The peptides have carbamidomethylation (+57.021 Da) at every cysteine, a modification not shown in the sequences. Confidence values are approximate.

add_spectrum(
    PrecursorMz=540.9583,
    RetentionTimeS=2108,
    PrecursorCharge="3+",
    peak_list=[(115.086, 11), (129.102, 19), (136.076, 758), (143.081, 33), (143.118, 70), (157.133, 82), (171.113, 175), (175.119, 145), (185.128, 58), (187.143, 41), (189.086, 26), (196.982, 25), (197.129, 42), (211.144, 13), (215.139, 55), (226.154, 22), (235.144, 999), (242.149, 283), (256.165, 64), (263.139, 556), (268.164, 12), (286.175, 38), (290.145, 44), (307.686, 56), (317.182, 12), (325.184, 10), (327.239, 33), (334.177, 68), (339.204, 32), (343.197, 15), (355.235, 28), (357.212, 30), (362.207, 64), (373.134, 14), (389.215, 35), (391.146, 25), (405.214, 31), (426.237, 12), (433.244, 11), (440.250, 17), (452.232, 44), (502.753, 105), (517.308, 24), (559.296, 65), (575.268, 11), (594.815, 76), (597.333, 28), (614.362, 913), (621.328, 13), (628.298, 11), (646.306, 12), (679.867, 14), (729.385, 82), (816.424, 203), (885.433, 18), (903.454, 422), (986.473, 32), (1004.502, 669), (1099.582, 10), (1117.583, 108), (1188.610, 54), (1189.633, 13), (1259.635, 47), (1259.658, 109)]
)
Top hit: VYVAALTSSDPKVDR
Assignment confidence: 0.99
Modifications: none
Molecular formula: C71H117N19O24
Calculated mass: 1619.8519 Da
Cleavages seen: 13 of 14
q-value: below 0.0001
Precursor neutral mass: 1619.853 Da
Order not fixed by the main ion series: V1-Y2
Assigned peaks:
115.086: int AA-28
136.076: immonium Y
143.081: int AA
143.118: int VA-28
157.133: int AL-28
171.113: int VA
175.119: y1
185.128: int AL
187.143: int LT-28
189.086: int TS
197.129: int LT-18
215.139: int LT
226.154: int PK
235.144: a2
242.149: int VAA
256.165: int AAL
263.139: b2
268.164: int ALT-18
286.175: int ALT
290.145: y2
307.686: y5^2+
334.177: int YVA
343.197: int KVD
355.235: int VAAL
357.212: int AALT
362.207: b3
389.215: y3
391.146: int TSSD
405.214: int YVAA
433.244: b4
440.250: int DPKV
452.232: y8^2+
502.753: y9^2+
517.308: y4
559.296: y10^2+
594.815: y11^2+
597.333: y5-17
614.362: y5
621.328: y12-18^2+
679.867: y13^2+
729.385: y6
816.424: y7
885.433: y8-18
903.454: y8
1004.502: y9
1099.582: y10-18
1117.583: y10
1188.610: y11
1259.658: y12

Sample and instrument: The sample is from Sordaria macrospora. Experimental condition: strain: R19027 (wild type); genotype: wild type; genome: PRJNA391581; material: mycelium; time: 7 days; medium: BMM liquid medium; method: trypsin digestion, pH 8. The digest was prepared with trypsin.